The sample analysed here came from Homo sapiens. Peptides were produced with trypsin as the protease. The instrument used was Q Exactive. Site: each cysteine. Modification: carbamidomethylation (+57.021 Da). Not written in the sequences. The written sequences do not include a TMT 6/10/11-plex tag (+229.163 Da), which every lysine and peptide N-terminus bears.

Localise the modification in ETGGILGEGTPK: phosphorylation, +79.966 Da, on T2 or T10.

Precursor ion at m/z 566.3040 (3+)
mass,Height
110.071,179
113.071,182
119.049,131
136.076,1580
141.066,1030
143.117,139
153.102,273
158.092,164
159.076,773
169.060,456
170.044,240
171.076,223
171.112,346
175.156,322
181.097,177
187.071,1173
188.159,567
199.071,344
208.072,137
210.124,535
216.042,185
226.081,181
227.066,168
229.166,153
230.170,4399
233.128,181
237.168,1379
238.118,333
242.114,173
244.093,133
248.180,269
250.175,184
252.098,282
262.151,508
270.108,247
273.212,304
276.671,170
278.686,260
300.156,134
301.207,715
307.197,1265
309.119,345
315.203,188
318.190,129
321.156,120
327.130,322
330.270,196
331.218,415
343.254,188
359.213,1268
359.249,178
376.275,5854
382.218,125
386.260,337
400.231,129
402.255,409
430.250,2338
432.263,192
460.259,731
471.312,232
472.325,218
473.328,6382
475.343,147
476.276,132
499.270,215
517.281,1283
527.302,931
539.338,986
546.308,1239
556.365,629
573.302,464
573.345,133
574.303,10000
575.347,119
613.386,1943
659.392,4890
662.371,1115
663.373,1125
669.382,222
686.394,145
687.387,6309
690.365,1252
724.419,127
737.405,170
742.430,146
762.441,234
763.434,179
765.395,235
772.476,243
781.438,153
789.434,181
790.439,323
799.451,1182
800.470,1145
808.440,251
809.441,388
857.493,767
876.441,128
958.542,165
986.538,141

A fit to b3 at 517.281, b4 at 574.303 and b5 at 687.387 is obtained with T10 and not with T2. The position is T10, as in ETGGILGEGT(+79.97)PK.

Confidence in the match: 0.99
Fragment annotation:
* 376.28 = y1 +K
* 473.33 = y2 +P
* 237.17 = y2 2+
* 359.21 = b1 +E
* 460.26 = b2 +T
* 517.28 = b3 +G
* 574.30 = b4 +G
* 687.39 = b5 +I
* 800.47 = b6 +L
* 857.49 = b7 +G
* 986.54 = b8 +E
* 359.25 = y1-NH3
* 556.37 = y3-H3PO4
* 278.69 = y3-H3PO4 2+
* 613.39 = y4-H3PO4
* 307.20 = y4-H3PO4 2+
* 742.43 = y5-H3PO4
* 799.45 = y6-H3PO4
* 400.23 = y6-H3PO4 2+
* 499.27 = b3-H2O
* 669.38 = b5-H2O
* 331.22 = a1
* 432.26 = a2
* 546.31 = a4
* 659.39 = a5
* 772.48 = a6
* 958.54 = a8
* 141.07 = int TG-H2O
* 143.12 = int GI-CO
* 159.08 = int TG
* 169.06 = int GE-H2O
* 171.11 = int GI
* 187.07 = int GE
* 226.08 = int GEG-H2O
* 244.09 = int GEG
* 300.16 = int LGE
* 230.17 = tag ion